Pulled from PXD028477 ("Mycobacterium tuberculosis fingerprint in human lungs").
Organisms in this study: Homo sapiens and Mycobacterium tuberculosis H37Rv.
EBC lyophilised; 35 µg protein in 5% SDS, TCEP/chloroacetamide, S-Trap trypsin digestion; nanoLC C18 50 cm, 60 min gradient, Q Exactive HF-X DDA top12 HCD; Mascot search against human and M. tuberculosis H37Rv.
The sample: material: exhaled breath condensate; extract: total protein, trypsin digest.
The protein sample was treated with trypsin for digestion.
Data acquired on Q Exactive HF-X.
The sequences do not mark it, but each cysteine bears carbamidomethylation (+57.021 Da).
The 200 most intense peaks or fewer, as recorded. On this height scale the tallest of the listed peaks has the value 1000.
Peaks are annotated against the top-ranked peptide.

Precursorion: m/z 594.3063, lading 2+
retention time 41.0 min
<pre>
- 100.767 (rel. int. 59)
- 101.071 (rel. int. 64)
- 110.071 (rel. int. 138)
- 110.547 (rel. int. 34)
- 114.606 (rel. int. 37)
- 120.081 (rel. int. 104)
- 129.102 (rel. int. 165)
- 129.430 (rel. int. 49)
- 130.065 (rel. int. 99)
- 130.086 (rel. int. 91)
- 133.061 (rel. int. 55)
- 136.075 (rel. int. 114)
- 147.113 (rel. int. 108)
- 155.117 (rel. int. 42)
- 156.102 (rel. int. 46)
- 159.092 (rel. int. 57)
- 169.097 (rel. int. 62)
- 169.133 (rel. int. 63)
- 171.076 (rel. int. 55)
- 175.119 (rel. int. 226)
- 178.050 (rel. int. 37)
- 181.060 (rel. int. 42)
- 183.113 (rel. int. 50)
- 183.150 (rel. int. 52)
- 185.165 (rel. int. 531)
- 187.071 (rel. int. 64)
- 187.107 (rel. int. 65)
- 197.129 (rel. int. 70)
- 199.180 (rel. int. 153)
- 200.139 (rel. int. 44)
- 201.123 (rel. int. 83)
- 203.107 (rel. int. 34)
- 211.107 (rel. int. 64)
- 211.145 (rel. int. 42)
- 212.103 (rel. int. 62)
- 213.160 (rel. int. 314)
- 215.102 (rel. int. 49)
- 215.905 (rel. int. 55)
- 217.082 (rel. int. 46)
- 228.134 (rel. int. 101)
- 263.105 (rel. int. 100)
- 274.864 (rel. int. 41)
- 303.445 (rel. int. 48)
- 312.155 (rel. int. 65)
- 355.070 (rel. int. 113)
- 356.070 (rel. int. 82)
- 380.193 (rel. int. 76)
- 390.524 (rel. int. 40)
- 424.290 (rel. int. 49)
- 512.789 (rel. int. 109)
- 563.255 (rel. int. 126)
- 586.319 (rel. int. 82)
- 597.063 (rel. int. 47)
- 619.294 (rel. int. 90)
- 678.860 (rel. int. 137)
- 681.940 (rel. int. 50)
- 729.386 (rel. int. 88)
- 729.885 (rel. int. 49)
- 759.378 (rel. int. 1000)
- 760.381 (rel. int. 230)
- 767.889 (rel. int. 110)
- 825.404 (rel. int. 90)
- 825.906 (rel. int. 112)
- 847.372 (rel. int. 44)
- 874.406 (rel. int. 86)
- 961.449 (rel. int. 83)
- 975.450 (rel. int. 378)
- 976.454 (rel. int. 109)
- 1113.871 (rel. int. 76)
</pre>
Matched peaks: 159.092 is Imm-W | 169.133 is internal-PV-CO | 175.119 is y1 | 185.165 is a2 | 197.129 is internal-PV | 213.160 is b2 | 217.082 is internal-TD | 312.155 is internal-DPV | 380.193 is y6++ | 563.255 is y4 | 759.378 is y6 | 760.381 is y6 iso1 | 874.406 is y7 | 975.450 is y8 | 976.454 is y8 iso1
First choice: VLTDPVWSDR (high)
Matched intensity: 46%; Bond coverage: 5 of 9; From protein: Uncharacterized protein Rv0906 (Rv0906, P9WKP3); Measured neutral mass: 1186.598 Da; Residues the ladder does not order: V1-L2, P5-V6, W7-D9